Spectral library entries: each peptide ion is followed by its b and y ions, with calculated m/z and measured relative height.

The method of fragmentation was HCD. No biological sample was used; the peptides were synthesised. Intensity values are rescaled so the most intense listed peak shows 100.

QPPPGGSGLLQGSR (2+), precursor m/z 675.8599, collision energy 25
175.119	1	y1
226.119	1	b2
319.172	5	y3
447.231	4	y4
514.778	2	y11++
560.315	4	y5
563.304	100	y12++
611.831	3	y13++
730.421	4	y7
817.453	3	y8
874.474	3	y9
931.496	3	y10
1028.548	8	y11
1125.601	14	y12

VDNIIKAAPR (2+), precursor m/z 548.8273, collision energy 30
175.119	4	y1
215.103	13	b2
271.674	4	y5++
272.172	14	y2
328.216	6	y6++
329.146	64	b3
343.209	19	y3
384.758	4	y7++
414.246	72	y4
441.780	81	y8++
442.230	37	b4
499.293	50	y9++
542.341	79	y5
555.314	10	b5
655.425	100	y6
768.509	13	y7
882.552	15	y8
997.579	9	y9

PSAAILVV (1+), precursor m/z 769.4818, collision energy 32
185.092	4	b2
217.155	3	y2
256.129	23	b3
327.166	100	b4
440.250	71	b5
553.334	47	b6
652.403	12	b7

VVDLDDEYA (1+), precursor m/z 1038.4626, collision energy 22
199.144	4	b2
314.171	14	b3
427.255	12	b4
542.282	28	b5
612.215	6	y5
657.309	27	b6
725.299	7	y6
786.352	100	b7
949.415	100	b8

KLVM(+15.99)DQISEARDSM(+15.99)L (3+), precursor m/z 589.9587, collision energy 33
132.102	45	y1
242.186	13	b2
244.649	7	b4++
279.137	11	y2
302.162	10	b5++
341.255	28	b3
366.191	16	b6++
422.733	2	b7++
466.250	9	b8++
488.290	16	b4
603.317	30	b5
637.297	9	y5
644.340	25	b11++
701.853	11	b12++
708.334	32	y6
731.376	100	b6
745.369	32	b13++
818.887	22	b14++
820.387	6	y14++
837.377	28	y7
844.460	17	b7
924.409	74	y8
931.492	3	b8
1037.493	6	y9

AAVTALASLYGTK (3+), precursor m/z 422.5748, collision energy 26
143.081	76	b2
147.113	24	y1
242.150	18	b3
291.168	21	y5++
343.198	26	b4
414.235	100	b5
468.245	74	y4
527.319	65	b6
581.329	26	y5
598.356	21	b7
668.361	35	y6
685.388	18	b8

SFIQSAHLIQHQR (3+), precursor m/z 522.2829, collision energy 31
175.119	5	y1
235.108	35	b2
303.178	6	y2
348.192	3	b3
397.735	2	y6++
440.236	10	y3
466.265	18	y7++
501.783	9	y8++
545.299	43	y9++
568.295	17	y4
609.329	47	y10++
665.871	100	y11++
681.379	22	y5
739.405	4	y12++
794.463	16	y6
931.522	8	y7
1002.559	2	y8
1089.591	7	y9

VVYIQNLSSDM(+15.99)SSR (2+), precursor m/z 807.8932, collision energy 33
175.119	8	y1
199.144	98	b2
262.151	6	y2
349.183	9	y3
362.207	100	b3
475.292	10	b4
496.218	20	y4
570.751	4	y10++
603.350	3	b5
611.245	8	y5
627.293	2	y11++
698.277	27	y6
708.825	2	y12++
717.393	5	b6
785.309	87	y7
830.477	3	b7
898.393	33	y8
1012.436	62	y9
1140.495	61	y10
1253.579	23	y11
1353.635	8	b12
1416.642	17	y12

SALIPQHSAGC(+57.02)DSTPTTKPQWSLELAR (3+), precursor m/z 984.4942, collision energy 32
159.076	15	b2
175.119	8	y1
246.156	3	y2
272.160	90	b3
359.240	6	y3
385.245	7	b4
488.283	3	y4
550.298	9	y9++
601.367	3	y5
614.346	7	y10++
664.870	2	y11++
688.399	9	y6
747.415	3	b7
763.920	18	y13++
814.444	2	y14++
834.447	2	b8
857.960	5	y15++
874.478	13	y7
905.484	1	b9
915.473	2	y16++
975.473	2	b19++
1002.537	4	y8
1023.999	6	y18++
1059.518	8	y19++
1099.589	100	y9
1103.034	15	y20++
1171.563	19	y21++
1227.684	9	y10
1235.593	1	y22++
1237.563	3	b12
1284.119	46	y23++
1324.595	2	b13
1328.732	4	y11
1425.643	3	b14
1429.780	2	y12
1526.833	20	y13
1627.880	2	y14
1714.912	4	y15